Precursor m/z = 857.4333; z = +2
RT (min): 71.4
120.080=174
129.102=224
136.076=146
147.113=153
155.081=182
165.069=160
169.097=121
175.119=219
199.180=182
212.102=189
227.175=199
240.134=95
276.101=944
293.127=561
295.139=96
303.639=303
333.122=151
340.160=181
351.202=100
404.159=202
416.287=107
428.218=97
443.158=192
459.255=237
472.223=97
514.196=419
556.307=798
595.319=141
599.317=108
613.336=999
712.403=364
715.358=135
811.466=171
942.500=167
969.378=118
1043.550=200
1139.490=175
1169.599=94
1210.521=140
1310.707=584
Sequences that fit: {"SGMQPGLTMVVGPPGTGK": "75%", "AGM(ox)QPGLTMVVGPPGTGK": "15%"}
Another sequence also explains some of the peaks.
Observed mass: 1712.852 Da
Peak identities (first sequence): 276.101 b3; 556.307 y6; 1310.707 y14; 712.403 y8; 459.255 y5; 129.102 y1-H2O; 404.159 b4; 1043.550 y11; 155.081 PG internal; 811.466 y9; 942.500 y10; 147.113 y1; 595.319 y7-H2O; 599.317 PGLTMV internal; 351.202 VGPP internal

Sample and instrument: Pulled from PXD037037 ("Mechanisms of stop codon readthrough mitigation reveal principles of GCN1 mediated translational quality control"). The study covers Caenorhabditis elegans and Homo sapiens. Cleaved with trypsin. Which instrument and fragmentation? Q Exactive HF and HCD.